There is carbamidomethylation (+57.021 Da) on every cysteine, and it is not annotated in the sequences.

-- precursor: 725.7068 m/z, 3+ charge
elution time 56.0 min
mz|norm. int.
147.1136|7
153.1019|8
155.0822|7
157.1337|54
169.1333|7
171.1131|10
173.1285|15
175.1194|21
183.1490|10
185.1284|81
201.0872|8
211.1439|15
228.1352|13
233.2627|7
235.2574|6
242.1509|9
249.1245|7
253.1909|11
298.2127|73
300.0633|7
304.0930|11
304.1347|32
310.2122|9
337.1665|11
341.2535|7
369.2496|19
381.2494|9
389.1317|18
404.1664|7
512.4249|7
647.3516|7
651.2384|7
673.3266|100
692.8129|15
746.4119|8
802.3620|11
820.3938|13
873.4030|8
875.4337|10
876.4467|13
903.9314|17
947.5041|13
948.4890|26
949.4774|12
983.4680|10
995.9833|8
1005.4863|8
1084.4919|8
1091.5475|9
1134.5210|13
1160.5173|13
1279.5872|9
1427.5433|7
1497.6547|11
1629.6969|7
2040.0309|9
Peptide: ALLAPLVAHEASEAEPGSQER, high, 90%
Mods: none
Molecular formula: C93H151N27O33
Monoisotopic mass: 2174.0968 Da
Mass error: +0.8 ppm
Intensity explained: 57%
Cleavages seen: 9 of 20
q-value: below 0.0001
Protein: Kinesin light chain (KLC2, A0AAA9S260)
Taxon: Bos taurus
Neutral mass: 2174.099 Da
Peak annotations:
y1: 175.1194
y6: 673.3266
y6(2+): 337.1665
y7: 802.3620
y8: 873.4030
y11: 1160.5173
y14: 1497.6547
y17(2+): 903.9314
b2: 185.1284
b3: 298.2127
b4: 369.2496
a2: 157.1337
a4: 341.2535
int(PG): 155.0822
int(VA): 171.1131
int(PL-CO): 183.1490
int(EA): 201.0872
int(PL): 211.1439
int(PLV): 310.2122
int(APLV): 381.2494
int(PLVAHE): 647.3516

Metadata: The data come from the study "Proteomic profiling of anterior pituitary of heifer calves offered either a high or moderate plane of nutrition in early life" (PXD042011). The biological material was derived from Bos taurus. Sample conditions: material: anterior pituitary; time: 21 weeks of age. Protease for the digest: trypsin. The spectra come from Q Exactive HF, and fragmentation was by HCD.